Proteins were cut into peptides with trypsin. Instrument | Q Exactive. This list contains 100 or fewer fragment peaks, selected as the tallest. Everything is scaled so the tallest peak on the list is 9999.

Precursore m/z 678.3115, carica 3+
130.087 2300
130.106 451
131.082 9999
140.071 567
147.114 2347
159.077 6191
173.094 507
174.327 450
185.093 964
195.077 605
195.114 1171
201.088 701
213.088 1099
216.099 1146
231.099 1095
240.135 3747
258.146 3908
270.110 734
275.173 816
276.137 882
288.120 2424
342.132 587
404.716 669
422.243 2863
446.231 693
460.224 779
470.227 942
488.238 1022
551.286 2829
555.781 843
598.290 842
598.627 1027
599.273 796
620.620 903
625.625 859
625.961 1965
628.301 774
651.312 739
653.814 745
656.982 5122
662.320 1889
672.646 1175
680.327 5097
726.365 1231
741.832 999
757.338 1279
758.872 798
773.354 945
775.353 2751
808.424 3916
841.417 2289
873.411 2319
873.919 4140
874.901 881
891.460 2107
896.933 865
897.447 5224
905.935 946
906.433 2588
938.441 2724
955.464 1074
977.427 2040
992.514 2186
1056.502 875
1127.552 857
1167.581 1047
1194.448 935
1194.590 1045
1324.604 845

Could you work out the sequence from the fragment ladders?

With m/z 678.3115 and charge 3+, the precursor has a neutral mass of 2031.913 Da.

Reading the y ions from the C-terminus, with water plus a proton (19.018) as the start:
y1 147.114: +128.096 = K
y2 275.173: +128.059 = Q
y3 422.243: +147.070 = F
y4 551.286: +129.043 = E
y5 680.327: +129.041 = E
y6 808.424: +128.097 = K
y7 955.464: +147.040 = M(+15.99)
y8 1056.502: +101.038 = T
y9 1127.552: +71.050 = A
The gap from the last y ion to the whole peptide (MH+) is 905.37, which corresponds to an unresolved gap

Reading from the N-terminal end, the b series starts at a proton (1.007):
b2 159.077: +158.070 = possibly A + S, or G + T
b3 288.120: +129.043 = E
b? 775.353: +487.233 = an unresolved gap
b? 977.427: +202.074 = possibly A + M, or D + S

Given the precursor mass, the b ion at 775.353 and the y ion at 1127.552 break bonds that are 131.02 apart: M

So far the sequence reads <gap 158.070>E<gap 487.233>MATM[Oxidation]KEEFQK, with masses in place of the unread parts.

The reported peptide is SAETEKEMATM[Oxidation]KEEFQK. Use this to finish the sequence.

158.070 Da is SA, whose residues add up to 158.069.
487.233 Da is TEKE, whose residues add up to 487.228.
Total: 2031.913 Da calculated, 2031.913 Da from the precursor.

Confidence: 99%
Assignments: 147.11 = y1, 275.17 = y2, 422.24 = y3, 551.29 = y4, 680.33 = y5, 808.42 = y6, 404.72 = y6++, 955.46 = y7, 1056.50 = y8, 1127.55 = y9, 873.41 = y14++, 625.63 = y15+++, 159.08 = b2, 288.12 = b3, 775.35 = b7, 977.43 = b9, 741.83 = b13++, 130.09 = y1-NH3, 258.15 = y2-NH3, 662.32 = y5-H2O, 891.46 = y7-CH4SO, 938.44 = y7-NH3, 992.51 = y8-CH4SO, 1194.59 = y10-CH4SO, 841.42 = y14-CH4SO++, 270.11 = b3-H2O, 628.30 = b6-H2O, 757.34 = b7-H2O, 131.08 = a2, 656.98 = precursor-CH4SO+++, 672.65 = precursor-NH3+++, 173.09 = internal AT, 201.09 = internal AE, 213.09 = internal ET-H2O, 231.10 = internal ET, 276.14 = internal M[Oxidation]K, 460.22 = internal KEMA, 488.24 = internal ETEK, 873.92 = y14++ isotope